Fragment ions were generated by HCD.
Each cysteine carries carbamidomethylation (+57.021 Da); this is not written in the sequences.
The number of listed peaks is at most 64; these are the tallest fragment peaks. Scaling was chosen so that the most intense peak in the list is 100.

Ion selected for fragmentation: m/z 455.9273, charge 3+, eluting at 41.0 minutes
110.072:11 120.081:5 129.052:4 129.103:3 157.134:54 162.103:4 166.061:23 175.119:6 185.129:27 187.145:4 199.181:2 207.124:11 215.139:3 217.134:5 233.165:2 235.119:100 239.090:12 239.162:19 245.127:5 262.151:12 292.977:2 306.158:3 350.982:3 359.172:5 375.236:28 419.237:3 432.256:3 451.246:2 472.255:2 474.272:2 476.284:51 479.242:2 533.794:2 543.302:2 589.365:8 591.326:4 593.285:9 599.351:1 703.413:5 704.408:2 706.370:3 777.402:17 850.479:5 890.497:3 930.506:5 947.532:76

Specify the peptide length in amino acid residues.
It contains 12 residues.

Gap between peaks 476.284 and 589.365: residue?
Observed difference: 113.081. Matching residue: leucine or isoleucine (L/I). Residue mass: 113.084.

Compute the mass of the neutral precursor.
It is 1364.760 Da, since (m/z − 1.00728) × 3 gives that value.

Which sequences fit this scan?
LAPHPFNITISR, almost certain

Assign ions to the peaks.
110.072: imm H, 120.081: imm F, 157.134: a2, 175.119: y1, 185.129: b2, 187.145: int. IT-CO, 207.124: int. PH-CO, 215.139: int. IT, 235.119: int. PH, 245.127: y2-NH3, 262.151: y2, 306.158: int. APH, 359.172: int. PFN, 375.236: y3, 419.237: b4, 472.255: int. PFNI, 474.272: y8 2+, 476.284: y4, 479.242: int. PHPF, 533.794: y9-H2O 2+, 589.365: y5, 591.326: y10 2+, 593.285: int. PHPFN, 703.413: y6, 706.370: int. PHPFNI, 777.402: b7, 850.479: y7, 890.497: b8, 930.506: y8-NH3, 947.532: y8

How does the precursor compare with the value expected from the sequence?
The error is +2.6 ppm relative to the theoretical m/z of 455.9261.

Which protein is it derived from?
Cytochrome P450 2U1 (CYP2U1, Q7Z449), residues 532 to 543.